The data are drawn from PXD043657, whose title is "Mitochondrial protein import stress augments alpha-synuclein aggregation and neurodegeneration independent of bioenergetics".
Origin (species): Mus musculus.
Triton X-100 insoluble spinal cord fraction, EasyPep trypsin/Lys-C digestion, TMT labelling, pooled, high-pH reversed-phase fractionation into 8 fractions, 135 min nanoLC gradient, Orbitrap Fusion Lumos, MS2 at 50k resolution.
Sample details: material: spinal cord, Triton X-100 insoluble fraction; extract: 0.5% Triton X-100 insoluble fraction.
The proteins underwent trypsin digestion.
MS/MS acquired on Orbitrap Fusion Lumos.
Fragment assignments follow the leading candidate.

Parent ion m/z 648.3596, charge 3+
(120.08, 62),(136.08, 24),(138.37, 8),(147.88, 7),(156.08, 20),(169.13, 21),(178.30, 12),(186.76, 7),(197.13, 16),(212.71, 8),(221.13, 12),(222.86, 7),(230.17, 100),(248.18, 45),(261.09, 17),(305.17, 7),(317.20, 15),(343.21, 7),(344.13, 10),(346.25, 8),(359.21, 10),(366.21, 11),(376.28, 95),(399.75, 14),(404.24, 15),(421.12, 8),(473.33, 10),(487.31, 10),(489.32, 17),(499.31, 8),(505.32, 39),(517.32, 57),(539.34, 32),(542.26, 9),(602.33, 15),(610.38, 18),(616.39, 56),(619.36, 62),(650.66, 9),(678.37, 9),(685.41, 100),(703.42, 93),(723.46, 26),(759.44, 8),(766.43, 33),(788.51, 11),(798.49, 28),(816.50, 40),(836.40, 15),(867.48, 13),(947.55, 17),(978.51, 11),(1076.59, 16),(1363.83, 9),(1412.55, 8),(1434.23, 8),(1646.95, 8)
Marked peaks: 376.28 = y(1) +K(tmt), 505.32 = y(2) +E, 619.36 = y(3) +N, 766.43 = y(4) +F, 867.48 = y(5) +T, 317.20 = b(1) +(tmt)-S, 404.24 = b(2) +S, 517.32 = b(3) +L, 616.39 = b(4) +V, 703.42 = b(5) +S, 816.50 = b(6) +L, 947.55 = b(7) +M, 1076.59 = b(8) +E, 487.31 = y(2)-H2O, 602.33 = y(3)-NH3, 978.51 = y(6)-H2O, 499.31 = b(3)-H2O, 685.41 = b(5)-H2O, 798.49 = b(6)-H2O, 489.32 = a(3), 788.51 = a(6), 261.09 = int. ME, 120.08 = imm. F, 230.17 = whole tag
First choice: (tmt)-SSLVSLMETFNEK(tmt)
Confidence: 99%
Chemical formula: C80[13C]8H145N17[15N]2O27S; Theoretical neutral mass: 1942.0487 Da; Precursor mass error: +4.2 ppm; Source protein: Cholesterol 24-hydroxylase (Cyp46a1, Q9WVK8); Protein positions: 148-160; Species: Mus musculus; Neutral mass: 1942.057 Da; Order not shown by the fragments: none